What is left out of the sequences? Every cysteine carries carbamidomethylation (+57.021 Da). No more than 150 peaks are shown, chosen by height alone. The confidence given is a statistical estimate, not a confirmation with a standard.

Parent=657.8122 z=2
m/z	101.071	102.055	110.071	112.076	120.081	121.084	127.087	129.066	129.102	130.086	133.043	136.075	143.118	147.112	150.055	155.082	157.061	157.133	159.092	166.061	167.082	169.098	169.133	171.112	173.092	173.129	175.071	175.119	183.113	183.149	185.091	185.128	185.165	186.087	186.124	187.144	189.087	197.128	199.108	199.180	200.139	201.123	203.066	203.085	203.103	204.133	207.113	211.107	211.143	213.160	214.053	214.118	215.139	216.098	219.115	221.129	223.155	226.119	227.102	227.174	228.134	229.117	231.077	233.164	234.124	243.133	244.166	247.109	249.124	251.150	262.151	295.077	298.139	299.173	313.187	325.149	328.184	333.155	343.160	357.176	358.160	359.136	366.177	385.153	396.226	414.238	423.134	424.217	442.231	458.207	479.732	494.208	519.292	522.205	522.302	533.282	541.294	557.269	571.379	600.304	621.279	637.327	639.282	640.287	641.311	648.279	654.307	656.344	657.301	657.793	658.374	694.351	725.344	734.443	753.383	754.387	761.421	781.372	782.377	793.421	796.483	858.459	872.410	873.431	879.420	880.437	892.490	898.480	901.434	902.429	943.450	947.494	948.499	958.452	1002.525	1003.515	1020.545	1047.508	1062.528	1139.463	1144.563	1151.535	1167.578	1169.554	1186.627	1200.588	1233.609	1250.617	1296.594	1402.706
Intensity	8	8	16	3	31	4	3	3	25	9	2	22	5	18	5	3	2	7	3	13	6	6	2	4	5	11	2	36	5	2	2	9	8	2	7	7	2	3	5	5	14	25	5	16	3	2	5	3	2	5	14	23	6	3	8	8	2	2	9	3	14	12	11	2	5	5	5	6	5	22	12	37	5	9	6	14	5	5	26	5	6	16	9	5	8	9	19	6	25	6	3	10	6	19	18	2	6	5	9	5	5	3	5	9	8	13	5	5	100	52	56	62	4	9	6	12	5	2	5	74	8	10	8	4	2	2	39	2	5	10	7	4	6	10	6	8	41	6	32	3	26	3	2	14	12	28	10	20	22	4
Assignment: M(ox)M(ox)QVVGDFISR (high)
Calculated mass: 1313.6108 Da; Matched intensity: 28%; Bond coverage: 9 of 10; Order taken from the database: F8-I9
Peak assignments: imm. Q (101.071); imm. F (120.081); imm. F isotope (121.084); y1 (175.119); b2-CH4SO (231.077); y2 (262.151); b2 (295.077); b3-CH4SO (359.136); b3 (423.134); b4-CH4SO (458.207); a4 (494.208); b4 (522.205); y4 (522.302); b5 (621.279); y5 (637.327); y6 (694.351); y7 (793.421); y8 (892.490); y9-H2O (1002.525); y9-NH3 (1003.515); y9 (1020.545); y10 (1167.578)

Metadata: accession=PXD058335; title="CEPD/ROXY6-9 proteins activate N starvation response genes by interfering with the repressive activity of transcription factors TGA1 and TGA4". The sample originates from Arabidopsis thaliana. Sample conditions: strain: Col-0; material: root; treatment: biotin 150 µM, 1 h; extract: streptavidin pull-down of biotinylated proteins. The proteins underwent trypsin digestion. Mass spectrometer used: Q Exactive HF. Note that fragments of known charge are reported as if singly charged.